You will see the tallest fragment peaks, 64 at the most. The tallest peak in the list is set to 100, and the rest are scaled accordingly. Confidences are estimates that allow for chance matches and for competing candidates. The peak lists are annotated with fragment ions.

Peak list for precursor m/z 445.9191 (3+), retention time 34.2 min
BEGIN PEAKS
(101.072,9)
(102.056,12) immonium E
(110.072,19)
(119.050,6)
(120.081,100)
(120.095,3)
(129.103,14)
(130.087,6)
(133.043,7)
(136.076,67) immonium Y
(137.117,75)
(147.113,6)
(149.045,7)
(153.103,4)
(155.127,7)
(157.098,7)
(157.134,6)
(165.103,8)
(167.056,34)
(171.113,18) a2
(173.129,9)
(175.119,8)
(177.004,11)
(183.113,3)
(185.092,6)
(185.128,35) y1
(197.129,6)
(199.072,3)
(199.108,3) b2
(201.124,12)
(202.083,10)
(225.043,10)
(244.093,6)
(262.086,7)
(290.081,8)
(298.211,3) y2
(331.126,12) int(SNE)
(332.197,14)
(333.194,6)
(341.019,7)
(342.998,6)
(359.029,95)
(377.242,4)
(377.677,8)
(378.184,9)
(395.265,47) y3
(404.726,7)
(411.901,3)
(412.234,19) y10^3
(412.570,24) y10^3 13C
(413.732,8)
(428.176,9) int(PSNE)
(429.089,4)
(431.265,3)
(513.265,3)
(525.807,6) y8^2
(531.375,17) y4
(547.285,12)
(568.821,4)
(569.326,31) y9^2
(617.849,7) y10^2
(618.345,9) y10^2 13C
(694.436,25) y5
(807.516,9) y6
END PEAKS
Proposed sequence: TPSNELYK[Label:13C(6)15N(2)]PLR[Label:13C(6)15N(4)]
Confidence in the match: 99%
PTMs: a heavy SILAC label on K8 and a heavy SILAC label on R11
Molecular formula: C47[13C]12H96N10[15N]6O18
Monoisotopic mass: 1334.7313 Da
Precursor mass error: +3.1 ppm
Share of listed intensity explained: 37%
From protein: Programmed cell death 6-interacting protein (PDCD6IP, Q8WUM4)
Location: 479-489
Order not shown by the fragments: N4-E5

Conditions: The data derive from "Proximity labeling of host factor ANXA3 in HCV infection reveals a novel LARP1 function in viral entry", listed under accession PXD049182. The sample: organism: Homo sapiens; hepatitis C virus; strain: Huh7.5; material: cell lysate streptavidin pull-down; extract: biotinylated proteins, streptavidin enrichment, in-gel trypsin digest. Proteins were proteolysed with trypsin. The mass spectrometer used was Q Exactive, with HCD as the fragmentation method.